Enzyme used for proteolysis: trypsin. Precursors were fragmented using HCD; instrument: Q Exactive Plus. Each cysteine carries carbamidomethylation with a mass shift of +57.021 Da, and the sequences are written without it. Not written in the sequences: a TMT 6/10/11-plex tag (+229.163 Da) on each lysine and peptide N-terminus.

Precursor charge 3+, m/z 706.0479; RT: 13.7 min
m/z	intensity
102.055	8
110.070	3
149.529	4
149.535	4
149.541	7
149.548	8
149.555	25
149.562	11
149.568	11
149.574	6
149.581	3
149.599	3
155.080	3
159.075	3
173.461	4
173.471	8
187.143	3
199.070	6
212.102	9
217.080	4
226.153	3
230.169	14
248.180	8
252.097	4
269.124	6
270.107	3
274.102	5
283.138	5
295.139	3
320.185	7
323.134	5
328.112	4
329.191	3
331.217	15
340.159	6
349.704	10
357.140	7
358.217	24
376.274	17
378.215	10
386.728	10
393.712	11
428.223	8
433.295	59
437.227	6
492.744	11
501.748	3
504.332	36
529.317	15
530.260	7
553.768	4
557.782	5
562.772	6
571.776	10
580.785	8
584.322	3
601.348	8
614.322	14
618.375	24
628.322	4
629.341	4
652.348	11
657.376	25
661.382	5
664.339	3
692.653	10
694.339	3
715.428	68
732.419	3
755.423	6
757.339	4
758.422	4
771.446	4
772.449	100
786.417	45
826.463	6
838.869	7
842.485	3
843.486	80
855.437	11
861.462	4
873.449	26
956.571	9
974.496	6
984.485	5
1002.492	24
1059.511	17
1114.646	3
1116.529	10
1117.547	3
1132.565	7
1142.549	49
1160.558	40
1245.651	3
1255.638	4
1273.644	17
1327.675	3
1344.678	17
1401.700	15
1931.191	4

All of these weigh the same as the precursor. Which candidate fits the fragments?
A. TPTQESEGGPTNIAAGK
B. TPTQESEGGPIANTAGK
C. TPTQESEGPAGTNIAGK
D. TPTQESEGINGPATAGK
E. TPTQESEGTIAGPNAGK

Candidate E.

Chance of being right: 99%
Peak assignments:
y1	376.274
y2	433.295
y3	504.332
y4	618.375
y5	715.428
y5^2+	358.217
y6	772.449
y6^2+	386.728
y7	843.486
y8	956.571
y10	1114.646
b1	331.217
b3	529.317
b4	657.376
b5	786.417
b6	873.449
b7	1002.492
b8	1059.511
b9	1160.558
b10	1273.644
b11	1344.678
b12	1401.700
y4-NH3	601.348
y5-NH3^2+	349.704
y6-NH3	755.423
y6-NH3^2+	378.215
y7-NH3	826.463
b6-H2O	855.437
b7-H2O	984.485
b9-H2O	1142.549
b10-H2O	1255.638
a5	758.422
a7	974.496
a9	1132.565
a10	1245.651
int GP	155.080
int GT	159.075
int ES-H2O	199.070
int PN	212.102
int ES	217.080
int GPN	269.124
int SEG	274.102
int PNA	283.138
int AGPN	340.159
imm. E	102.055
intact tag	230.169